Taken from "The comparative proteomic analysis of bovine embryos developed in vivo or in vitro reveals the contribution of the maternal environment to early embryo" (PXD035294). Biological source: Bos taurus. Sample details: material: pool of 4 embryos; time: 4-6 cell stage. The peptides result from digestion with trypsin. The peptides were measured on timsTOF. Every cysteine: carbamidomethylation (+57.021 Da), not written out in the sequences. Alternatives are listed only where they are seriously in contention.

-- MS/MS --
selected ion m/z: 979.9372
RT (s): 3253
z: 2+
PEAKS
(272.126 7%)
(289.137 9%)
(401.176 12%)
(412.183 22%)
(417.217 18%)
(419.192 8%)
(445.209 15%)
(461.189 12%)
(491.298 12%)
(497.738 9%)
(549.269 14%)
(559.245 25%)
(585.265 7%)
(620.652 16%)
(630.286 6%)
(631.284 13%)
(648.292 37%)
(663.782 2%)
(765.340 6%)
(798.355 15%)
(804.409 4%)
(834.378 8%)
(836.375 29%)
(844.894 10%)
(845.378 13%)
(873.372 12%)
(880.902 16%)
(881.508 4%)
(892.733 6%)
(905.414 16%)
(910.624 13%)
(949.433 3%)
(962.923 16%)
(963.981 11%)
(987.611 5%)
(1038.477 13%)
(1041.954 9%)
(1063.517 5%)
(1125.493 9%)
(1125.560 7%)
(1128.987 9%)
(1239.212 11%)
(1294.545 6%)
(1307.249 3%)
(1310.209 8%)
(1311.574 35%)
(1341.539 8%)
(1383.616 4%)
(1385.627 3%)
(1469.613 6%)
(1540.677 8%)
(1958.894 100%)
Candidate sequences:
- AEAFASAWSSM(ox)GQETIEK 0.90
Modifications: oxidation on M11; Precursor error: -6.6 ppm; Intensity explained: 27%; Protein match: COMM domain containing 10 (COMMD10, A4FUB5); Protein positions: 106-123; Observed mass: 1957.860 Da
Identified fragments: b3 272.13, b4-18 401.18, b4 419.19, b6-18 559.25, b7-18 630.29, b7 648.29, y7 804.41, b8 834.38, y9 1038.48, y10 1125.49, y11-17 1294.55, y11 1311.57, b14 1469.61, y14 1540.68